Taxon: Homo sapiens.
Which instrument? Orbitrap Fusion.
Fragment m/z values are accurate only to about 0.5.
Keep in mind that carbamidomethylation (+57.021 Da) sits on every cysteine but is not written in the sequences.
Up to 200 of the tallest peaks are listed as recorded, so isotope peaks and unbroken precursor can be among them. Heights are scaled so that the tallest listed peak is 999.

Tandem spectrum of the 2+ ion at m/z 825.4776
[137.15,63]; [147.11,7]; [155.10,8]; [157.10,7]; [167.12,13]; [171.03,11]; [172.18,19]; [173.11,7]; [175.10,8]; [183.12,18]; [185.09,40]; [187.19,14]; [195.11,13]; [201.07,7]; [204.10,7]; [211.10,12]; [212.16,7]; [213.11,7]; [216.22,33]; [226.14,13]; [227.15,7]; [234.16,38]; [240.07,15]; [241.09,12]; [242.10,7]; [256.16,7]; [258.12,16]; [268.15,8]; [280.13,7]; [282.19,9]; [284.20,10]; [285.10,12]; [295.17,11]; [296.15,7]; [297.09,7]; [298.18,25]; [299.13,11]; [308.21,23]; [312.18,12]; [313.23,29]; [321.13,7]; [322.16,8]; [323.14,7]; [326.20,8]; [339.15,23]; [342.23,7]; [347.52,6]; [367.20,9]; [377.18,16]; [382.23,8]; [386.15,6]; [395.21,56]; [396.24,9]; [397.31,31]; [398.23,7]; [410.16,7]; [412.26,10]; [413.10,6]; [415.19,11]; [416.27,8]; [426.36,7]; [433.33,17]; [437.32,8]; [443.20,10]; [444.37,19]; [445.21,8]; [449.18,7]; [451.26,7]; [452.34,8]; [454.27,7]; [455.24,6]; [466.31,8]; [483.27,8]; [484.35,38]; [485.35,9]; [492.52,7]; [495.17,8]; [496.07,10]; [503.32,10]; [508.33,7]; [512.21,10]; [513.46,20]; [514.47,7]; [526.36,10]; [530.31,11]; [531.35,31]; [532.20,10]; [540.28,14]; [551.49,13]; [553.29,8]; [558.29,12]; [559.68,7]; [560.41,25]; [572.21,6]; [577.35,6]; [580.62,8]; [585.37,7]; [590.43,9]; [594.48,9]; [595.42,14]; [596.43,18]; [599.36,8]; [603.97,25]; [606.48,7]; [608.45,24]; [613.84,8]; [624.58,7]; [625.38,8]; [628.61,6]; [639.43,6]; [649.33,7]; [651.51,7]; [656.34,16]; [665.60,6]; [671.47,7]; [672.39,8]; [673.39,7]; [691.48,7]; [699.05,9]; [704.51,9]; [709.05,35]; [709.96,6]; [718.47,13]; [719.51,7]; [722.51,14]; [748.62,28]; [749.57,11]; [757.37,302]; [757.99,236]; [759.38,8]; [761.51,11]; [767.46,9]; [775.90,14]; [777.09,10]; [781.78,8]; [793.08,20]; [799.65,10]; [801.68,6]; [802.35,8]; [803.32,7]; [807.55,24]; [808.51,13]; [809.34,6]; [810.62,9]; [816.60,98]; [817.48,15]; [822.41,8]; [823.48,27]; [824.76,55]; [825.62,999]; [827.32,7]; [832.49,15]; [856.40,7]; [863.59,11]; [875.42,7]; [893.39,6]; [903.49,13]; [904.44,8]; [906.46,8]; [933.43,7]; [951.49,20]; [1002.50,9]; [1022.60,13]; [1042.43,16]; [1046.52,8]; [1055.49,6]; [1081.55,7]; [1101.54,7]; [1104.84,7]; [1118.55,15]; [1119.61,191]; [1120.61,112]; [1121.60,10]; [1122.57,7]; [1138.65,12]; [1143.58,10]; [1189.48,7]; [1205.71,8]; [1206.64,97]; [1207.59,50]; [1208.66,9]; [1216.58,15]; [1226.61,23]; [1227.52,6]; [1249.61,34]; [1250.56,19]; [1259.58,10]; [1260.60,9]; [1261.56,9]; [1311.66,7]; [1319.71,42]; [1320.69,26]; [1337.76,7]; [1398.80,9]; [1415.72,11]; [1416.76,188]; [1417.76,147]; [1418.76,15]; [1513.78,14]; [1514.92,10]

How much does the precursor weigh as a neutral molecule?
Neutral mass = 2 × (m/z − 1.00728) = 1648.941 Da.

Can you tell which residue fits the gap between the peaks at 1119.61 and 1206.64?
The residue mass of serine (S) is 87.03, which matches the gap of 87.03.

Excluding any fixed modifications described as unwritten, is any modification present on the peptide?
Yes, a heavy SILAC label on K1 and a heavy SILAC label on R15.

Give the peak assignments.
185.09 y1 +R(+10.01), 412.26 y3 +VQ, 608.45 y5 +PV, 722.51 y6 +N, 951.49 y8 +QT, 1022.60 y9 +A, 1119.61 y10 +P, 560.41 y10^2, 1206.64 y11 +S, 603.97 y11^2, 1319.71 y12 +L, 1416.76 y13 +P, 709.05 y13^2, 1513.78 y14 +P, 757.37 y14^2, 234.16 b2 +K(+8.01)P, 444.37 b4 +PL, 531.35 b5 +S, 1337.76 b13, 167.12 y1-H2O, 295.17 y2-H2O, 395.21 y3-NH3, 1398.80 y13-H2O, 748.62 y14-H2O^2, 216.22 b2-H2O, 426.36 b4-H2O, 816.60 p-H2O^2, 396.24 y3-NH3 M+1, 532.20 b5 M+1, 1120.61 y10 M+1, 1207.59 y11 M+1, 1417.76 y13 M+1, 1514.92 y14 M+1

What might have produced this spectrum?
K(+8.01)PPLSPAQTNPVVQR(+10.01), probability 0.99